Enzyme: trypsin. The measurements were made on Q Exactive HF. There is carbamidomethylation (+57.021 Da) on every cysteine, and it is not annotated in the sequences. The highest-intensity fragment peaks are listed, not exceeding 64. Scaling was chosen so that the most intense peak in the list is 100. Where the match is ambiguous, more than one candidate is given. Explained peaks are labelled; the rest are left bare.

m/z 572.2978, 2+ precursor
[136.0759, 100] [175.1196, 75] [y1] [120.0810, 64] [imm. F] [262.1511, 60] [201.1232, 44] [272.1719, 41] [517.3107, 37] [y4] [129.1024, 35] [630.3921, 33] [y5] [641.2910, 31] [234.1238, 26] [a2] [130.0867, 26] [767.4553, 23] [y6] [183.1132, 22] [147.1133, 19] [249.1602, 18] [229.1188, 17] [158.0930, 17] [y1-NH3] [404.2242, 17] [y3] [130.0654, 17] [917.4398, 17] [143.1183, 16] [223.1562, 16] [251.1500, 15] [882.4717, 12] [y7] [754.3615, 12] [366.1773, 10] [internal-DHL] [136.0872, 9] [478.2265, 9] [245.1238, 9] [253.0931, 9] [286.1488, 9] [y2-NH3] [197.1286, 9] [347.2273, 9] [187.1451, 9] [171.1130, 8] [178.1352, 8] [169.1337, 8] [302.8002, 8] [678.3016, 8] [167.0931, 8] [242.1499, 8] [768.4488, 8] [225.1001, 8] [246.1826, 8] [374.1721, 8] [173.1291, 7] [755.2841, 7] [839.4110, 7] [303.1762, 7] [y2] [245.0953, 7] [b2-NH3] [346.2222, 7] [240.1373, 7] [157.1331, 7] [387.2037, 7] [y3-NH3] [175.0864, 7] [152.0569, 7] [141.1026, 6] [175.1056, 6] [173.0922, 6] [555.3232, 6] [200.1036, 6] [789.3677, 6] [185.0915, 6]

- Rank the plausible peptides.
  NFDHLLTQR [secure, 99%]

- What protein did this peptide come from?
  Aminotransferase (tyrB, B4EYI8, Proteus mirabilis), residues 338 to 346.